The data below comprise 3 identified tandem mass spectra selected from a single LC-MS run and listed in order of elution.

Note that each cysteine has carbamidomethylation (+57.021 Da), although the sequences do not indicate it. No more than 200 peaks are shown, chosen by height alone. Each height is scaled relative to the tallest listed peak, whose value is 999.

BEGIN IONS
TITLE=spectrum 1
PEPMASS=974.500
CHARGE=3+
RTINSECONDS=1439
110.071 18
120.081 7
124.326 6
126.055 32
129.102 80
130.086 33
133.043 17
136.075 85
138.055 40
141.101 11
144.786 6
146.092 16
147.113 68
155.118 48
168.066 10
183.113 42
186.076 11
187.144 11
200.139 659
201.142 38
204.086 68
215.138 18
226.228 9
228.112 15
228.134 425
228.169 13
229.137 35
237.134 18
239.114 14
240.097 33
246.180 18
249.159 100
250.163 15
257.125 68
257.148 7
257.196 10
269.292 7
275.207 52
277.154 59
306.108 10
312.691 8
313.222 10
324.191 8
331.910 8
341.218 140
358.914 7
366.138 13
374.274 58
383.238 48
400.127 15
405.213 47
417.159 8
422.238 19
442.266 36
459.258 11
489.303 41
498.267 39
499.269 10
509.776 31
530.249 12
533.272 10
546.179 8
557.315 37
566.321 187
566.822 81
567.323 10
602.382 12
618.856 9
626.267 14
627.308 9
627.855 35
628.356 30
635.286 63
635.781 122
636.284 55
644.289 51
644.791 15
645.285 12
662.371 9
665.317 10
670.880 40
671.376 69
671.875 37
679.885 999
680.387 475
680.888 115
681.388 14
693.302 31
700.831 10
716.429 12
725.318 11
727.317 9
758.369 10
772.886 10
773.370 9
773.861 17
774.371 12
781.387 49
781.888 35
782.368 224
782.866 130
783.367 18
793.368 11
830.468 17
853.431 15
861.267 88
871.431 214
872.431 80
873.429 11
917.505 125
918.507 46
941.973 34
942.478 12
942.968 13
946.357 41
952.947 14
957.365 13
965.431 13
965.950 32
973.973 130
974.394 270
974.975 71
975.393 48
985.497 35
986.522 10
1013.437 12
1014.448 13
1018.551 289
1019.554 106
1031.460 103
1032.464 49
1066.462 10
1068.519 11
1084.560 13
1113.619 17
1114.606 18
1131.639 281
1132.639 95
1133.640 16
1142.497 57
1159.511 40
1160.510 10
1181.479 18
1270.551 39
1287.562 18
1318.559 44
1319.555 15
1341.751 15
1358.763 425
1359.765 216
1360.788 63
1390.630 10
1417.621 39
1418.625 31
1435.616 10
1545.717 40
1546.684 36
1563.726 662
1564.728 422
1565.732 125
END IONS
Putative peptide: [+42.0106]-NFKALVLIAFAQYLQQCPFEDHVK (prob. 85%) or something else (prob. 15%)
Matched intensity: 62% | Source protein: Albumin (ALB, P02768) | Order taken from the database: N1-Q12, P18-F19
What each peak is: {"110.071": "imm H", "120.081": "imm F", "129.102": "y1-H2O", "130.086": "y1-NH3", "133.043": "imm C(cam)", "136.075": "imm Y", "147.113": "y1", "200.139": "KA internal", "201.142": "KA internal isotope", "228.169": "y2-H2O", "237.134": "HV internal", "246.180": "y2", "249.159": "YL-CO internal", "250.163": "YL-CO internal isotope", "257.125": "QQ internal", "277.154": "YL internal", "313.222": "KAL internal", "383.238": "y3", "405.213": "QYL internal", "498.267": "y4", "499.269": "y4 isotope", "533.272": "QYLQ internal", "627.308": "y5", "635.286": "y10-H2O++", "635.781": "y10-NH3++", "636.284": "y10-NH3++ isotope", "644.289": "y10++", "644.791": "y10++ isotope", "670.880": "b12-H2O++", "671.376": "b12-NH3++", "671.875": "b12-NH3++ isotope", "679.885": "b12++", "680.387": "b12++ isotope", "680.888": "b12++ 2nd isotope", "681.388": "b12++ 3rd isotope", "700.831": "y11++", "725.318": "PFEDHV internal", "773.370": "y12-H2O++", "773.861": "y12-NH3++", "782.368": "y12++", "782.866": "y12++ isotope", "783.367": "y12++ 2nd isotope", "853.431": "y7-H2O", "871.431": "y7", "872.431": "y7 isotope", "873.429": "y7 2nd isotope", "1013.437": "y8-H2O", "1014.448": "y8-NH3", "1031.460": "y8", "1032.464": "y8 isotope", "1142.497": "y9-NH3", "1159.511": "y9", "1160.510": "y9 isotope", "1270.551": "y10-NH3", "1287.562": "y10", "1341.751": "b12-NH3", "1358.763": "b12", "1359.765": "b12 isotope", "1545.717": "y12-H2O", "1546.684": "y12-NH3", "1563.726": "y12", "1564.728": "y12 isotope", "1565.732": "y12 2nd isotope"}

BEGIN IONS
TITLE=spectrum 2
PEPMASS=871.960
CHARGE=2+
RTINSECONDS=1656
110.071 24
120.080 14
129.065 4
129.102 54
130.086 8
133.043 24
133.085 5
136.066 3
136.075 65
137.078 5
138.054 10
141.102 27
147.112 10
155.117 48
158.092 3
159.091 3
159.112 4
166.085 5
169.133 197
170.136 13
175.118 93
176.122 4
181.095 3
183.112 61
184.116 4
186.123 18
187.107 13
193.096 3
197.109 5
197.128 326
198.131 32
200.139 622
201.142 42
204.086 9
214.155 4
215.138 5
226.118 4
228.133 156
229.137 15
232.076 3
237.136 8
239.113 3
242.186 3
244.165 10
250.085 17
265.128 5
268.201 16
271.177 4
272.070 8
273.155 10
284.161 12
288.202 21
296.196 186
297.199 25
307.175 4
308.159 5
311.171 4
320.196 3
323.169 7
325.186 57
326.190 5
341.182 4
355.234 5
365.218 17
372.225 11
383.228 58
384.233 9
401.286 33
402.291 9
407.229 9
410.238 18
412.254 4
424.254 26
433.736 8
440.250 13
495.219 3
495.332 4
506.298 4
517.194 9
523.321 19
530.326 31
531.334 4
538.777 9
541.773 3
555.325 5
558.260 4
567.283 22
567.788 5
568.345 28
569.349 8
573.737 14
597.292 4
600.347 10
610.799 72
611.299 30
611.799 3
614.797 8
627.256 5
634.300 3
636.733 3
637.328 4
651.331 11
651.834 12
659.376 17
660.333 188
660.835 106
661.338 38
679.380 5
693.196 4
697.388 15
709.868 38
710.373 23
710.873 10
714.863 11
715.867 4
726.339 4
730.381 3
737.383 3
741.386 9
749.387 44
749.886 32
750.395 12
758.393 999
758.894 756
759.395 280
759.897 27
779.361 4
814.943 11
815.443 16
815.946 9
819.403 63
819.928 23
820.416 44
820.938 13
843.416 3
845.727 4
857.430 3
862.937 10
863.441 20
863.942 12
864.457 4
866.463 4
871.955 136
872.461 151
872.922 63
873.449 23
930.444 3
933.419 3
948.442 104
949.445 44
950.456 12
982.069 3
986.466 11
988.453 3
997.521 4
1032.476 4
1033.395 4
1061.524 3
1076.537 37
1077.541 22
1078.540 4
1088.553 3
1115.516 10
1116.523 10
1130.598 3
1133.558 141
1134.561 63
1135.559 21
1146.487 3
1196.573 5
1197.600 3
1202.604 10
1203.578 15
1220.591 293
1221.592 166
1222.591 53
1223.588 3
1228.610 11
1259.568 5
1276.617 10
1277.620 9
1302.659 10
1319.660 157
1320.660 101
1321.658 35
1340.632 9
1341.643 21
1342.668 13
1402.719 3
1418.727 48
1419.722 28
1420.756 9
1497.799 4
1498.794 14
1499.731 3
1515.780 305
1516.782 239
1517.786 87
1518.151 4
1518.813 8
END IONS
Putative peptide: NIPVVSGKECEEIIR (prob. 99%)
Matched intensity: 87% | Source protein: Fibrinogen beta chain (FGB, P02675) | Order taken from the database: none
What each peak is: {"133.043": "imm C(cam)", "158.092": "y1-NH3", "159.112": "VS-CO internal", "169.133": "PV-CO internal", "170.136": "PV-CO internal isotope", "175.118": "y1", "176.122": "y1 isotope", "186.123": "GK internal", "187.107": "VS internal", "197.128": "PV internal", "198.131": "PV internal isotope", "200.139": "a2", "201.142": "a2 isotope", "228.133": "b2", "229.137": "b2 isotope", "271.177": "y2-NH3", "273.155": "SGK internal", "288.202": "y2", "296.196": "PVV internal", "297.199": "PVV internal isotope", "307.175": "b3-H2O", "308.159": "b3-NH3", "325.186": "b3", "326.190": "b3 isotope", "372.225": "VSGK internal", "383.228": "PVVS internal", "384.233": "PVVS internal isotope", "401.286": "y3", "402.291": "y3 isotope", "407.229": "b4-NH3", "424.254": "b4", "440.250": "PVVSG internal", "506.298": "b5-NH3", "523.321": "b5", "530.326": "y4", "531.334": "y4 isotope", "538.777": "y8++", "567.283": "y9++", "567.788": "y9++ isotope", "568.345": "PVVSGK internal", "569.349": "PVVSGK internal isotope", "610.799": "y10++", "611.299": "y10++ isotope", "611.799": "y10++ 2nd isotope", "651.331": "y11-H2O++", "651.834": "y11-H2O++ isotope", "659.376": "y5", "660.333": "y11++", "660.835": "y11++ isotope", "661.338": "y11++ 2nd isotope", "709.868": "y12++", "710.373": "y12++ isotope", "710.873": "y12++ 2nd isotope", "749.387": "y13-H2O++", "749.886": "y13-H2O++ isotope", "750.395": "y13-H2O++ 2nd isotope", "758.393": "y13++", "758.894": "y13++ isotope", "759.395": "y13++ 2nd isotope", "759.897": "y13++ 3rd isotope", "814.943": "y14++", "815.443": "y14++ isotope", "815.946": "y14++ 2nd isotope", "819.403": "y6", "863.441": "prec-NH3++", "863.942": "prec-NH3++ isotope", "871.955": "prec++", "872.461": "prec++ isotope", "948.442": "y7", "949.445": "y7 isotope", "950.456": "y7 2nd isotope", "1076.537": "y8", "1077.541": "y8 isotope", "1078.540": "y8 2nd isotope", "1116.523": "y9-NH3", "1133.558": "y9", "1134.561": "y9 isotope", "1135.559": "y9 2nd isotope", "1220.591": "y10", "1221.592": "y10 isotope", "1222.591": "y10 2nd isotope", "1223.588": "y10 3rd isotope", "1319.660": "y11", "1320.660": "y11 isotope", "1321.658": "y11 2nd isotope", "1418.727": "y12", "1419.722": "y12 isotope", "1515.780": "y13", "1516.782": "y13 isotope", "1517.786": "y13 2nd isotope"}

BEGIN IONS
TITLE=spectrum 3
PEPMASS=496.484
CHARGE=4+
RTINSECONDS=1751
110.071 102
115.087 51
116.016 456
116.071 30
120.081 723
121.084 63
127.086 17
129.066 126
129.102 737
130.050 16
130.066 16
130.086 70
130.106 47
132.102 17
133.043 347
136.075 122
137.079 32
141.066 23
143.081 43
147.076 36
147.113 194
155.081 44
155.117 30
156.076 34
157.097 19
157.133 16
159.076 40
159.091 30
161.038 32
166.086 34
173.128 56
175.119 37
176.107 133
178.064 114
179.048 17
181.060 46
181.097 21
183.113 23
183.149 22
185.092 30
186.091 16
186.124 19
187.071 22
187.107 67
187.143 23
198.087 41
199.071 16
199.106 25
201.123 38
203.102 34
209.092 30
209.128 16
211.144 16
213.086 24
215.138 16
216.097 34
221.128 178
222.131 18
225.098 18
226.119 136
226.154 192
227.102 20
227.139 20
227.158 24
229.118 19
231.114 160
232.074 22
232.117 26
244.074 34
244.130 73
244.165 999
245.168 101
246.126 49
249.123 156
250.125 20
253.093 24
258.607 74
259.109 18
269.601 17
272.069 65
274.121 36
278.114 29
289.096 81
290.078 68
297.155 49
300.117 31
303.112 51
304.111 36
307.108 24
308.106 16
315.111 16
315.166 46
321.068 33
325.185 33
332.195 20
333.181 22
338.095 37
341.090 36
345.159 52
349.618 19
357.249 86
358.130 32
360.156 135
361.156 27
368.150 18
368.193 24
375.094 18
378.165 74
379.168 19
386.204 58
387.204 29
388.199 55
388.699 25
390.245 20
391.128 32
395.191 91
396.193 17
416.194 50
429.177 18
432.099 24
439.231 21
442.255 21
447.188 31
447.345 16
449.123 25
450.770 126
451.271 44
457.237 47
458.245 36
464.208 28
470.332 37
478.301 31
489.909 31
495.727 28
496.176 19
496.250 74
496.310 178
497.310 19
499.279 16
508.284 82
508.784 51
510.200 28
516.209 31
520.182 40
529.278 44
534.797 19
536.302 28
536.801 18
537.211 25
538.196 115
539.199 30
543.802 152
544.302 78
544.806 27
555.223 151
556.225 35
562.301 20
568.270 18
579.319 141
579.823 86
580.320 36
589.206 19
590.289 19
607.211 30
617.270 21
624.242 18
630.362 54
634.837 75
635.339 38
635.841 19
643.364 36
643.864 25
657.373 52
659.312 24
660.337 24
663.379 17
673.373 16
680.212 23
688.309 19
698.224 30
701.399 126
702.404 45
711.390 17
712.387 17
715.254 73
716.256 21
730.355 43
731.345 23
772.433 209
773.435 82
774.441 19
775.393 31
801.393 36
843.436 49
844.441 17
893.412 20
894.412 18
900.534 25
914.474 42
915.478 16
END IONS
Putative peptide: FTECCQAADKAACLLPK (prob. 99%)
Matched intensity: 60% | Source protein: Albumin (ALB, P02768) | Order taken from the database: F1-T2
What each peak is: {"115.087": "AA-CO internal", "120.081": "imm F", "121.084": "imm F isotope", "129.102": "y1-H2O", "130.086": "y1-NH3", "133.043": "imm C(cam)", "143.081": "AA internal", "147.113": "y1", "159.076": "AD-CO internal", "183.149": "LP-CO internal", "187.071": "AD internal", "211.144": "LP internal", "221.128": "a2", "222.131": "a2 isotope", "226.154": "y2-H2O", "227.139": "y2-NH3", "227.158": "y2-H2O isotope", "231.114": "b2-H2O", "232.074": "AC internal", "232.117": "b2-H2O isotope", "244.130": "DK internal", "244.165": "y2", "245.168": "y2 isotope", "246.126": "CL-CO internal", "249.123": "b2", "250.125": "b2 isotope", "272.069": "EC-H2O internal", "274.121": "CL internal", "289.096": "CQ internal", "290.078": "EC internal", "303.112": "AAC internal", "315.166": "ADK internal", "321.068": "CC internal", "345.159": "ACL internal", "357.249": "y3", "360.156": "b3-H2O", "361.156": "b3-H2O isotope", "378.165": "b3", "379.168": "b3 isotope", "386.204": "AADK internal", "387.204": "CLL internal", "391.128": "TEC internal", "416.194": "AACL internal", "442.255": "y8-NH3++", "449.123": "CCQ internal", "450.770": "y8++", "451.271": "y8++ isotope", "458.245": "ACLL internal", "470.332": "y4", "499.279": "y9-H2O++", "508.284": "y9++", "508.784": "y9++ isotope", "510.200": "a4", "520.182": "b4-H2O", "534.797": "y10-H2O++", "538.196": "b4", "539.199": "b4 isotope", "543.802": "y10++", "544.302": "y10++ isotope", "544.806": "y10++ 2nd isotope", "579.319": "y11++", "579.823": "y11++ isotope", "580.320": "y11++ 2nd isotope", "630.362": "y5", "634.837": "y12-NH3++", "635.339": "y12-NH3++ isotope", "635.841": "y12-NH3++ 2nd isotope", "680.212": "b5-H2O", "698.224": "b5", "701.399": "y6", "702.404": "y6 isotope", "772.433": "y7", "773.435": "y7 isotope", "774.441": "y7 2nd isotope", "900.534": "y8"}

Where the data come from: The sample was taken from Homo sapiens. Experimental condition: material: urine; clinical group: healthy; extract: protein fraction (ultrafiltration retentate, digested); fraction: fraction 6; method: LC-MS/MS, Q Exactive. Dissociation method: HCD.